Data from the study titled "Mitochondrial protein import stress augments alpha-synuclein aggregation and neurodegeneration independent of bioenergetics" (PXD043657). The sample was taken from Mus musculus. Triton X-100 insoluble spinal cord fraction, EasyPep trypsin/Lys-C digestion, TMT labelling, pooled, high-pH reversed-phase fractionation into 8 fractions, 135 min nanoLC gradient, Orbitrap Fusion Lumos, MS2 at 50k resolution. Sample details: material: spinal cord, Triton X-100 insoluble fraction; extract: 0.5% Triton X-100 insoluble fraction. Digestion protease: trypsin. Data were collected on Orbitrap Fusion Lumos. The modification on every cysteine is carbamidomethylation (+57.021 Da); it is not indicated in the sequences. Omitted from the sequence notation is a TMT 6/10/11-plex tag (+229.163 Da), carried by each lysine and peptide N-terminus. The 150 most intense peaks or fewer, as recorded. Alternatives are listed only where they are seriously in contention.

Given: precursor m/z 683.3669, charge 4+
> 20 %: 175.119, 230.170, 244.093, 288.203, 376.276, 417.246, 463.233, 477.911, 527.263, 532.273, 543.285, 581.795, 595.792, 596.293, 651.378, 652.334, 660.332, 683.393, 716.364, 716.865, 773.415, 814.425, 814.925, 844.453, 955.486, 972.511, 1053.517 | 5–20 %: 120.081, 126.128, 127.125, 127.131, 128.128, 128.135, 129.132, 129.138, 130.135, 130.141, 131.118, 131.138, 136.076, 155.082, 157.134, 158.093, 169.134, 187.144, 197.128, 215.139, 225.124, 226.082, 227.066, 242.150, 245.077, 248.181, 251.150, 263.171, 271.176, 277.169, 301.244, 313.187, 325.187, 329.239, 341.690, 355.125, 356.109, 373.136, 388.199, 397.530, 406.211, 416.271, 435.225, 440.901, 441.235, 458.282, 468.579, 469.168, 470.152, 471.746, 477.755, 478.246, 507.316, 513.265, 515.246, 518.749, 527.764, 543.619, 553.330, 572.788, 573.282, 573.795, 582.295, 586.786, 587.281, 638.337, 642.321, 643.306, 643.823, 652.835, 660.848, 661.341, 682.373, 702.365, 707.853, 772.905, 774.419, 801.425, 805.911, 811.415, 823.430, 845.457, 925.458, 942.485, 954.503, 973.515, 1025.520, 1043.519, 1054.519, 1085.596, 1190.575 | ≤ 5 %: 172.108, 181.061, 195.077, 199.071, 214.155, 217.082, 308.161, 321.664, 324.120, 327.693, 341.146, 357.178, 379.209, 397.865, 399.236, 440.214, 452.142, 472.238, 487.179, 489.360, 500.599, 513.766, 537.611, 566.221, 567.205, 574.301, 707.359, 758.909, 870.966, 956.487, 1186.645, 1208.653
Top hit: VSHEENQHLQLTIQALQDELR
P(correct): 99%
Next best: nothing close
PTMs: only the fixed ones | Formula: C114[13C]4H193N34[15N]O39 | Bonds covered: 20 of 20 | Source protein: ERC protein 2 (Erc2, Q6PH08) | Position in protein: 213-233 | Organism: Mus musculus | Precursor neutral mass: 2729.438 Da | Residues whose order the peaks leave open: none
Assignments: b8 2+ (595.792), b10 2+ (716.364), b9 2+ (652.334), b7 (1053.517), b12-H2O 2+ (814.425), y7 (844.453), y6 (773.415), y5 (660.332), b7 2+ (527.263), y1 (175.119), b8 2+ isotope (596.293), y2 (288.203), y3 (417.246), b12-H2O 2+ isotope (814.925), b10 2+ isotope (716.865), b10 3+ (477.911), y4 (532.273), y8 (972.511), whole tag (230.170), EN internal (244.093), y8-NH3 (955.486), b6 2+ (463.233), b11 2+ (772.905), reporter (127.131), reporter (130.141), y5-NH3 (643.306), b10 3+ isotope (478.246), LQ internal (242.150), b7 2+ isotope (527.764), EN-H2O internal (226.082), b9 2+ isotope (652.835), b6 (925.458), reporter (128.135), EEN internal (373.136), reporter (131.138), reporter (130.135), reporter (129.132), y7 isotope (845.457), y5-H2O (642.321), DE-H2O internal (227.066), reporter (129.138), b4 2+ (341.690), LT-H2O internal (197.128), reporter (127.125), reporter (128.128), y9 (1085.596), b5 2+ (406.211), b7 isotope (1054.519), reporter (126.128), b3 (553.330), b2 (416.271), b8 3+ (397.530), EEN-H2O internal (355.125), b5 (811.415), LT internal (215.139), y8 isotope (973.515), y6 isotope (774.419), b8 (1190.575), b8-H2O 2+ (586.786), LT-CO internal (187.144), y5 isotope (661.341), a7 (1025.520), HL internal (251.150), y1-NH3 (158.093), b9 3+ (435.225), b12 2+ (823.430), DE internal (245.077), b1 (329.239), b10-NH3 2+ (707.853), IQA internal (313.187), b9-NH3 2+ (643.823), b3 2+ (277.169), y8-H2O (954.503), b7-NH3 2+ (518.749), y2-NH3 (271.176), y4-NH3 (515.246), y8-H2O 2+ (477.755), a1 (301.244), b8 3+ isotope (397.865), LQ-CO internal (214.155), y10 (1186.645), y3-H2O (399.236), QHL internal (379.209), y5-H2O 2+ (321.664), b10-H2O 2+ (707.359), b13-H2O 2+ (870.966), y8-NH3 isotope (956.487), DE-CO internal (217.082), LQD internal (357.178)